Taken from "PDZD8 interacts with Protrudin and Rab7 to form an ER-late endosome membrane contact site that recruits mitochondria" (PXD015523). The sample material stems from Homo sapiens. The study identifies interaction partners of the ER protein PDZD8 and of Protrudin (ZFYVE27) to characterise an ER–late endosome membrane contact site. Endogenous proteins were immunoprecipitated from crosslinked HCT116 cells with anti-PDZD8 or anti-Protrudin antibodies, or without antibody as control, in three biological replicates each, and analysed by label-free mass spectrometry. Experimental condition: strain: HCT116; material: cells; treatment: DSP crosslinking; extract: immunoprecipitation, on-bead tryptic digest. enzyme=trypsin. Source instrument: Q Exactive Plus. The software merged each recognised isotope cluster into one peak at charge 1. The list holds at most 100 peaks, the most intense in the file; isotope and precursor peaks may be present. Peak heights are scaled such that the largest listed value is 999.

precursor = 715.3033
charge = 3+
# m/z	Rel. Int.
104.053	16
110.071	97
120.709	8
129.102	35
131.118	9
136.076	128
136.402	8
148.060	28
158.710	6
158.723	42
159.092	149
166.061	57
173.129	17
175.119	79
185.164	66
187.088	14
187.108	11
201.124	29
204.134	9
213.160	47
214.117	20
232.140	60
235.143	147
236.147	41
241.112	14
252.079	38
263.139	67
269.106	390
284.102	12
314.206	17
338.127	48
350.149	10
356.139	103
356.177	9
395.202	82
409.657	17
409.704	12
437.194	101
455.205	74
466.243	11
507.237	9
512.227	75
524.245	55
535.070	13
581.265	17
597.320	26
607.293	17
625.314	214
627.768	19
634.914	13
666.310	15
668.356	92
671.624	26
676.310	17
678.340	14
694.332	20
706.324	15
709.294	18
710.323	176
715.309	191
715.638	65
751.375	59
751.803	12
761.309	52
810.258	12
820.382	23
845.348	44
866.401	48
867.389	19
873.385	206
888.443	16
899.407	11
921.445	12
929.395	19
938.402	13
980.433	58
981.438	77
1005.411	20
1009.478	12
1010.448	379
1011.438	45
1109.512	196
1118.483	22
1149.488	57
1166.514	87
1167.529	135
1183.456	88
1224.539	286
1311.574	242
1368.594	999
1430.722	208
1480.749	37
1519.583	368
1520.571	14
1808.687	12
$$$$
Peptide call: MHSVGIC(triox)GSDVHYWEYGR (fairly confident, 90%)
Molecular formula: C92H130N26O30S2
Theoretical neutral mass: 2142.8888 Da
Error: -0.3 ppm
Bonds covered: 17 of 17
Protein: Sorbitol dehydrogenase (SORD, Q00796)
Species: Homo sapiens
Order not fixed by the main ion series: none
Interpreted peaks:
immonium M	104.053
immonium H	110.071
immonium Y	136.076
immonium W	159.092
y1	175.119
internal SV	187.108
y2	232.140
a2	241.112
b2	269.106
b3-H2O	338.127
internal YW	350.149
b3	356.139
y3	395.202
y6^2	437.194
b4	455.205
b5	512.227
y4	524.245
a6	597.320
b6	625.314
y17^3	671.624
parent-H2O^3	709.294
y5	710.323
y14^2	845.348
y6	873.385
y16-H2O^2	929.395
y16^2	938.402
y7	1010.448
y8	1109.512
y9	1224.539
y10	1311.574
y11	1368.594
y12	1519.583